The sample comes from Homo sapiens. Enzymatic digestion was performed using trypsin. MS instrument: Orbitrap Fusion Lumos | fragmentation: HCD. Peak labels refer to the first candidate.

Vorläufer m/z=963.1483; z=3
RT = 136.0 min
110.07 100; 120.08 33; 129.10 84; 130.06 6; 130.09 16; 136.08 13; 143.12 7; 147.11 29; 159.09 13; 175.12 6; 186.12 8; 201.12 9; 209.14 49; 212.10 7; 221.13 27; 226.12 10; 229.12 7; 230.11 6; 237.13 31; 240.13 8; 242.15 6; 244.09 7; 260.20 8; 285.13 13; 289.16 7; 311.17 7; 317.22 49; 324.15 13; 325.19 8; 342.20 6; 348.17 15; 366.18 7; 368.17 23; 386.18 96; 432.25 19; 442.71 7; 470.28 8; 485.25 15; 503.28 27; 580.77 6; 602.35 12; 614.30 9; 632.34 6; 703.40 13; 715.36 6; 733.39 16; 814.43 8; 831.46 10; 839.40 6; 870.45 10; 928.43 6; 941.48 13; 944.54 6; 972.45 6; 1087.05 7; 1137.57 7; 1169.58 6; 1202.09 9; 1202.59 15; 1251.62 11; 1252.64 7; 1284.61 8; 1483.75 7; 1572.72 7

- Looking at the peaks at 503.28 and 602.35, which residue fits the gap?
  It works out to 99.07, which fits valine (V) (residue mass 99.07).

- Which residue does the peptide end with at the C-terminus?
  Lysine [K].

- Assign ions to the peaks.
  110.07 -> H immonium | 386.18 -> b3 | 129.10 -> y1-H2O | 317.22 -> y3 | 209.14 -> internal HV-CO | 120.08 -> F immonium | 237.13 -> internal HV | 147.11 -> y1 | 503.28 -> y5 | 221.13 -> a2 | 368.17 -> b3-H2O | 432.25 -> y4 | 130.09 -> y1-NH3 | 1202.59 -> y21++ iso1 | 485.25 -> b4 | 348.17 -> internal HVE-H2O | 159.09 -> W immonium | 703.40 -> y7 | 285.13 -> internal FH | 602.35 -> y6 | 1251.62 -> y22++ | 831.46 -> y8 | 614.30 -> b5 | 1202.09 -> y21++ | 201.12 -> internal TV | 260.20 -> y2 | 814.43 -> y8-NH3 | 1137.57 -> y20++ | 212.10 -> internal QT-H2O | 229.12 -> internal VE | 366.18 -> internal HVE | 1087.05 -> y19++ | 244.09 -> internal ADG | 230.11 -> internal QT | 242.15 -> internal IQ | 944.54 -> y9 | 972.45 -> b16++

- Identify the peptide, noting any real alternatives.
  TFHVETPEEREEWTTAIQTVADGLK
Assignment confidence: 0.99